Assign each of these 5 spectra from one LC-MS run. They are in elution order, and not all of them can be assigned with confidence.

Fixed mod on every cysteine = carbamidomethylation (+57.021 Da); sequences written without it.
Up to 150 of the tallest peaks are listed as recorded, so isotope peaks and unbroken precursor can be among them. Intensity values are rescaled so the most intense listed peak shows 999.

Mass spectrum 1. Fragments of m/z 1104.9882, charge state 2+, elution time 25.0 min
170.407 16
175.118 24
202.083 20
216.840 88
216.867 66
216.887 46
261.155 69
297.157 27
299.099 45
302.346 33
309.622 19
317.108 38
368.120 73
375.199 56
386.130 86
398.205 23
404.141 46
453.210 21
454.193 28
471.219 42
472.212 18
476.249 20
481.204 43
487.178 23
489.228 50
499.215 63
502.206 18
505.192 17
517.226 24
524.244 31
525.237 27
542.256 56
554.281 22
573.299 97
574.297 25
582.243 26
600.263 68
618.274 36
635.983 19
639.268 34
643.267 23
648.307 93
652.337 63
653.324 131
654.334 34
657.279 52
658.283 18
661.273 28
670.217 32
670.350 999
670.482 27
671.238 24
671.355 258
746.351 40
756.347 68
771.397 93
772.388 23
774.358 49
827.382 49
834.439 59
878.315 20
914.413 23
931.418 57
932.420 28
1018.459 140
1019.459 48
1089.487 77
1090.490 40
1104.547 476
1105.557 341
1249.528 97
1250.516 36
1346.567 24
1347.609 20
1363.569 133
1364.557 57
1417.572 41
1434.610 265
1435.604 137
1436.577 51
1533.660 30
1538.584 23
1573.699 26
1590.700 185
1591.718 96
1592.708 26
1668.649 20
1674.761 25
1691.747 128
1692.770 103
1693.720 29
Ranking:
  SDGGSITGVANCASCTPPTNNK at M+1 | very strong
Marked peaks: 202.083 internal GGS, 261.155 y2, 299.099 b4-H2O, 317.108 b4, 375.199 y3, 386.130 b5-H2O, 404.141 b5, 476.249 y4, 489.228 a6, 499.215 b6-H2O, 517.226 b6, 524.244 internal PPTNN, 573.299 y5, 574.297 y5 isotope, 600.263 b7-H2O, 618.274 b7, 652.337 y6-H2O, 653.324 y6-NH3, 654.334 y6-NH3 isotope, 657.279 b8-H2O, 658.283 b8-H2O isotope, 670.350 y6, 671.355 y6 isotope, 756.347 b9-H2O, 771.397 y7, 774.358 b9, 827.382 b10-H2O, 914.413 y8-NH3, 931.418 y8, 932.420 y8 isotope, 1018.459 y9, 1019.459 y9 isotope, 1089.487 y10, 1090.490 y10 isotope, 1249.528 y11, 1363.569 y12, 1417.572 y13-NH3, 1434.610 y13, 1435.604 y13 isotope, 1533.660 y14, 1590.700 y15, 1691.747 y16

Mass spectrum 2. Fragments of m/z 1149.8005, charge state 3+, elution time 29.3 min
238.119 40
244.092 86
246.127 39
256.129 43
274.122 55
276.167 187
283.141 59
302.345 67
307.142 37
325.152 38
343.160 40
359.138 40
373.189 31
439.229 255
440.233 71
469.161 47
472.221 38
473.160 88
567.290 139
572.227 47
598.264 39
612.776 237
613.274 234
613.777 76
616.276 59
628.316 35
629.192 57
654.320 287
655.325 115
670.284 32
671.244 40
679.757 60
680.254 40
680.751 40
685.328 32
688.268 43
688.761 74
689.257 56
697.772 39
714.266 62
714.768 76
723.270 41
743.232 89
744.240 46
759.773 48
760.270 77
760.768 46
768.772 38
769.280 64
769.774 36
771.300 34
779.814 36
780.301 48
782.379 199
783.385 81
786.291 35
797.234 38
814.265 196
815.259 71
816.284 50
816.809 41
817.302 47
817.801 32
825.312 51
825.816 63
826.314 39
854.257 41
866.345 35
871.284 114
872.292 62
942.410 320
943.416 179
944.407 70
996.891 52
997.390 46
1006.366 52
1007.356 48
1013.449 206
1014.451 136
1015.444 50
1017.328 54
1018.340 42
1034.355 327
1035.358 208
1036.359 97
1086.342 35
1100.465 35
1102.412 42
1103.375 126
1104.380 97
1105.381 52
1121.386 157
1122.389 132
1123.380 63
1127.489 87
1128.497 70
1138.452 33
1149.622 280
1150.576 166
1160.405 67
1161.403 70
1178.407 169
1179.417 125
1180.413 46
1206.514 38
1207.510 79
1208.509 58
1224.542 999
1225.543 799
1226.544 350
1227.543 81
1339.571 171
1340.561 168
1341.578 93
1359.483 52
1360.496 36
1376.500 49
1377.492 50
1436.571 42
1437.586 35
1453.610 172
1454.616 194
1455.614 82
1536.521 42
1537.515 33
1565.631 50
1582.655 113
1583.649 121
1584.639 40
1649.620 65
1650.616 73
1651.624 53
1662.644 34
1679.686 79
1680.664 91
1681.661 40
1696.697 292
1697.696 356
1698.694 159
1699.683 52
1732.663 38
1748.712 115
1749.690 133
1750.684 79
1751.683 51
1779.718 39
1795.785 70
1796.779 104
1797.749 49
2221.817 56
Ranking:
  NGCHCNAGYSGPTCLVNENDPNACQSQYTR at M+3 | moderate
  NGCHCNAGYSGPTCLVN(+0.98)ENDPNACQSQYTR at M+2 | very weak
Marked peaks, taking the likeliest candidate: 238.119 internal GPT-H2O, 244.092 internal NE, 246.127 internal CL-CO, 256.129 internal GPT, 274.122 internal CL, 276.167 y2, 283.141 internal PNA, 325.152 internal VNE-H2O, 343.160 internal VNE, 359.138 internal PTC, 373.189 internal CLV, 439.229 y3, 440.233 y3 isotope, 469.161 b4, 472.221 internal PTCL, 473.160 internal NEND, 567.290 y4, 612.776 y10^2+, 613.274 y10^2+ isotope, 613.777 y10^2+ 2nd isotope, 629.192 b5, 654.320 y5, 655.325 y5 isotope, 670.284 y11^2+, 679.757 b13-H2O^2+, 680.254 b13-H2O^2+ isotope, 680.751 b13-H2O^2+ 2nd isotope, 688.761 b13^2+, 689.257 b13^2+ isotope, 743.232 b6, 744.240 b6 isotope, 759.773 b14-H2O^2+, 760.270 b14-NH3^2+, 760.768 b14-NH3^2+ isotope, 768.772 b14^2+, 769.280 b14^2+ isotope, 769.774 b14^2+ 2nd isotope, 782.379 y6, 783.385 y6 isotope, 814.265 b7, 816.809 b15-NH3^2+, 825.312 b15^2+, 825.816 b15^2+ isotope, 826.314 b15^2+ 2nd isotope, 854.257 b8-NH3, 866.345 b16-NH3^2+, 871.284 b8, 872.292 b8 isotope, 942.410 y7, 943.416 y7 isotope, 1006.366 a9, 1013.449 y8, 1014.451 y8 isotope, 1017.328 b9-NH3, 1018.340 b9-NH3 isotope, 1034.355 b9, 1035.358 b9 isotope, 1036.359 b9 2nd isotope, 1102.412 b20-NH3^2+, 1103.375 b10-H2O, 1104.380 b10-H2O isotope, 1105.381 b10-H2O 2nd isotope, 1121.386 b10, 1122.389 b10 isotope, 1127.489 y9, 1128.497 y9 isotope, 1160.405 b11-H2O, 1161.403 b11-H2O isotope, 1178.407 b11, 1179.417 b11 isotope, 1180.413 b11 2nd isotope, 1207.510 y10-NH3, 1208.509 y10-NH3 isotope, 1224.542 y10, 1225.543 y10 isotope, 1226.544 y10 2nd isotope, 1227.543 y10 3rd isotope, 1339.571 y11, 1359.483 b13-NH3, 1360.496 b13-NH3 isotope, 1376.500 b13, 1377.492 b13 isotope, 1436.571 y12-NH3, 1437.586 y12-NH3 isotope, 1453.610 y12, 1454.616 y12 isotope, 1455.614 y12 2nd isotope, 1565.631 y13-NH3, 1582.655 y13, 1583.649 y13 isotope, 1584.639 y13 2nd isotope, 1649.620 b15, 1650.616 b15 isotope, 1651.624 b15 2nd isotope, 1679.686 y14-NH3, 1696.697 y14, 1697.696 y14 isotope, 1698.694 y14 2nd isotope, 1748.712 b16, 1795.785 y15, 1796.779 y15 isotope

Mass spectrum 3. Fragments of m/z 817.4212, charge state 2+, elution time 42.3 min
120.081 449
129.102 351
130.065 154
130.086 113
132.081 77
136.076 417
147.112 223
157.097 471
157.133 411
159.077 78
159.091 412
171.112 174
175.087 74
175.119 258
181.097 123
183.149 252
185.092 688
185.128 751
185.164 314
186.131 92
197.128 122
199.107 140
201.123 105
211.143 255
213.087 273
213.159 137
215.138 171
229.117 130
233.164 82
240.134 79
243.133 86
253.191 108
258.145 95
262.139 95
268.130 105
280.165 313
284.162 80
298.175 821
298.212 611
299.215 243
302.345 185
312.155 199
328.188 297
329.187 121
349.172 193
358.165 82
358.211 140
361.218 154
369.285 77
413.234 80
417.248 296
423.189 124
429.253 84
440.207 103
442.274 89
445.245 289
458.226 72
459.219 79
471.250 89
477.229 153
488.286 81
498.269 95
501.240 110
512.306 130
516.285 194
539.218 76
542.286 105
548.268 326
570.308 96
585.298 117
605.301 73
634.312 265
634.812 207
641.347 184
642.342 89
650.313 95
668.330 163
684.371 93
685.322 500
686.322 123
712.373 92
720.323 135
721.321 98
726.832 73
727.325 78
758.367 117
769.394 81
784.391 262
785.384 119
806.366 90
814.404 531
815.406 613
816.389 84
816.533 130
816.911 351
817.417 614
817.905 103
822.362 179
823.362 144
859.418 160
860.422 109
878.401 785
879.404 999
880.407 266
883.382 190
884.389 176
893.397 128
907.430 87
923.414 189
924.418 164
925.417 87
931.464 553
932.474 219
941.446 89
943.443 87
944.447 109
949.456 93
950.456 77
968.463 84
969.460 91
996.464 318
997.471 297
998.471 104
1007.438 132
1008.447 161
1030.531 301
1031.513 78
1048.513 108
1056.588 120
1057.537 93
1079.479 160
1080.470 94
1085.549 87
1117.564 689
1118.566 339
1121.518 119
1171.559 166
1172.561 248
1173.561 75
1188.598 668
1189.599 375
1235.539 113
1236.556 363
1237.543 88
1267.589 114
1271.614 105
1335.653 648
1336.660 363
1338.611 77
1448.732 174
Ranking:
  SPLFASVFVHAQSDK at M+1 | very strong
Marked peaks: 120.081 Imm-F, 129.102 y1-H2O, 130.086 y1-NH3, 147.112 y1, 157.097 a2, 185.092 b2, 240.134 internal ASV-H2O, 258.145 internal ASV, 262.139 y2, 280.165 b3-H2O, 298.175 b3, 349.172 y3, 358.211 internal PLF, 417.248 a4, 445.245 b4, 459.219 y4-H2O, 477.229 y4, 488.286 a5, 498.269 b5-H2O, 516.285 b5, 548.268 y5, 585.298 b6-H2O, 668.330 y12^2+, 684.371 b7-H2O, 685.322 y6, 686.322 y6 isotope, 784.391 y7, 931.464 y8, 932.474 y8 isotope, 1030.531 y9, 1117.564 y10, 1118.566 y10 isotope, 1171.559 y11-NH3, 1172.561 y11-NH3 isotope, 1173.561 y11-NH3 2nd isotope, 1188.598 y11, 1189.599 y11 isotope, 1335.653 y12, 1336.660 y12 isotope, 1448.732 y13

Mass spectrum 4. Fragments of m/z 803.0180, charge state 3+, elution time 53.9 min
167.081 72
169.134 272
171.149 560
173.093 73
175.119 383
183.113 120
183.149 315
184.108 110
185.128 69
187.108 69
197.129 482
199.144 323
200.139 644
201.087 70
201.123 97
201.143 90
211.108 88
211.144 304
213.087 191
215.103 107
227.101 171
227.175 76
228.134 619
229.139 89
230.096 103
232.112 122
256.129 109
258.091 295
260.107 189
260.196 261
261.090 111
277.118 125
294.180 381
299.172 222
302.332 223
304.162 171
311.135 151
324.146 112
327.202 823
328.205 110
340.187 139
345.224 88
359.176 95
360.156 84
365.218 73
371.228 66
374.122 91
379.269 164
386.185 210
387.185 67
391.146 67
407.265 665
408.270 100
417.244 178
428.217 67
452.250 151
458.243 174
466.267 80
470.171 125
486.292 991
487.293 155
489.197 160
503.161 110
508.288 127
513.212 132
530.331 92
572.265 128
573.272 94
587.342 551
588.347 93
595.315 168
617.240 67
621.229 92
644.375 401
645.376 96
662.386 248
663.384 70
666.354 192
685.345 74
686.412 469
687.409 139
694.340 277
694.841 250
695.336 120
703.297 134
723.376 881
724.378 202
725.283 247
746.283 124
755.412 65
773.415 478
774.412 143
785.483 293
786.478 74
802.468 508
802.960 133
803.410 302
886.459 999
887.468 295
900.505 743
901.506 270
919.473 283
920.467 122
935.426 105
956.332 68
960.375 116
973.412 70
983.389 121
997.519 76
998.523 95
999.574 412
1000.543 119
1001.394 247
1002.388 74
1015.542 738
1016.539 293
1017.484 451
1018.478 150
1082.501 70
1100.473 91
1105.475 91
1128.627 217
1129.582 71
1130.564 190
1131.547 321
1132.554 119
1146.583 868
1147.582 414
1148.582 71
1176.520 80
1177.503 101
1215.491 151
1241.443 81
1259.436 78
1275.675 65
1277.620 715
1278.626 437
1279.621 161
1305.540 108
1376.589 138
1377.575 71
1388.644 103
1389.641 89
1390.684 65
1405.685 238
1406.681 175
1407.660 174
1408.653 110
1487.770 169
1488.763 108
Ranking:
  ESGMSDYEGM(+15.99)TALMYGASYGLR at M+2 | weak
  ESGM(+15.99)SDYEGMTALMYGASYGLR at M+2 | weak
Marked peaks, taking the likeliest candidate: 175.119 y1, 345.224 y3, 508.288 y4, 595.315 y5, 666.354 y6, 723.376 y7, 724.378 y7 isotope, 956.332 b9, 1017.484 y9, 1130.564 y10

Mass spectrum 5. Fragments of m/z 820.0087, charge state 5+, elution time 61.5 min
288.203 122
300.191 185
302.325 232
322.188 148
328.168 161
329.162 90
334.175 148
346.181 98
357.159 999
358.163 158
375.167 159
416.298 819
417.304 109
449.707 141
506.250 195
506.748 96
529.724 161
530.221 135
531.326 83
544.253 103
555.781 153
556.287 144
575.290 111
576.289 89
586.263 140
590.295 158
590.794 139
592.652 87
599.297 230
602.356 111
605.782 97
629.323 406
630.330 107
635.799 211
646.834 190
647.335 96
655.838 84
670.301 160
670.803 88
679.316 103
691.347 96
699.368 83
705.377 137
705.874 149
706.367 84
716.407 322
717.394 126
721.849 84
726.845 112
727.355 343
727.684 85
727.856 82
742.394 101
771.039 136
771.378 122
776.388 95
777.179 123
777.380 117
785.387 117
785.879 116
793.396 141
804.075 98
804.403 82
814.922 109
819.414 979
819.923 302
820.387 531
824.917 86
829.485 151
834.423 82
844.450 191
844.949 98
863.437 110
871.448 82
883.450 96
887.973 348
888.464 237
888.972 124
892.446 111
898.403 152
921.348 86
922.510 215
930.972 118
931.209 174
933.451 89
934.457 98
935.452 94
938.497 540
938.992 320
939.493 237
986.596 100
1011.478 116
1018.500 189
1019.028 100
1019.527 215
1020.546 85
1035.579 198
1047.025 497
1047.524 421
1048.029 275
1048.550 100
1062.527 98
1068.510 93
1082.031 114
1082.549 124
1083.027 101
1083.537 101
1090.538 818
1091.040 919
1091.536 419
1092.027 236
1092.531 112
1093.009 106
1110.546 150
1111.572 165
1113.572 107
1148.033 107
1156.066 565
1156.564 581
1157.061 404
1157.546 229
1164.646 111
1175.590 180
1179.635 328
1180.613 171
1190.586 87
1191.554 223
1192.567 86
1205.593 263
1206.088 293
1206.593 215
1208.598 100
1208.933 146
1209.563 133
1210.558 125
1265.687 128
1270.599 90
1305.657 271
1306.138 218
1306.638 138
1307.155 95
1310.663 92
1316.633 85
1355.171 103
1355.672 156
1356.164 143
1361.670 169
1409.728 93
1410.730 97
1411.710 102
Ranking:
  LTCPTYGDLNHLVSLVMSGCTSCLRFPGQLNADLRK at M+2 | strong
Marked peaks: 300.191 internal LVS, 357.159 b3-H2O, 358.163 b3-H2O isotope, 375.167 b3, 416.298 y3, 417.304 y3 isotope, 531.326 y4, 602.356 y5, 699.368 y6-NH3, 716.407 y6, 727.355 y19^3+, 727.684 y19^3+ isotope, 771.039 y20^3+, 771.378 y20^3+ isotope, 777.380 b14-H2O^2+, 804.075 y21^3+, 804.403 y21^3+ isotope, 829.485 y7, 834.423 b15-NH3^2+, 844.450 y14^2+, 844.949 y14^2+ isotope, 883.450 b16-H2O^2+, 887.973 y15^2+, 892.446 b16^2+, 938.497 y16^2+, 938.992 y16^2+ isotope, 939.493 y16^2+ 2nd isotope, 1018.500 y17^2+, 1047.025 y18^2+, 1047.524 y18^2+ isotope, 1048.029 y18^2+ 2nd isotope, 1082.031 y19-NH3^2+, 1090.538 y19^2+, 1091.040 y19^2+ isotope, 1091.536 y19^2+ 2nd isotope, 1156.066 y20^2+, 1156.564 y20^2+ isotope, 1157.061 y20^2+ 2nd isotope, 1205.593 y21^2+, 1206.088 y21^2+ isotope, 1206.593 y21^2+ 2nd isotope, 1305.657 y23^2+, 1316.633 b35^3+, 1355.171 y24^2+, 1355.672 y24^2+ isotope, 1356.164 y24^2+ 2nd isotope, 1411.710 y25^2+

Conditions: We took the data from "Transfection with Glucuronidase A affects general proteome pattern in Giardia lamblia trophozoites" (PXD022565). The sample was sourced from Giardia duodenalis assemblage B. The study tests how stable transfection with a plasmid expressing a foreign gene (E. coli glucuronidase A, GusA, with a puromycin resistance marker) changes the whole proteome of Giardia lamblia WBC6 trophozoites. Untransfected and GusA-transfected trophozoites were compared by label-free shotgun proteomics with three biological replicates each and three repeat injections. Sample details: strain: WBC6; material: trophozoites; genotype: wild type (untransfected); medium: modified TYI-S-33. The sample was digested using trypsin. Peptides were fragmented with HCD and the spectra were recorded on Q Exactive HF.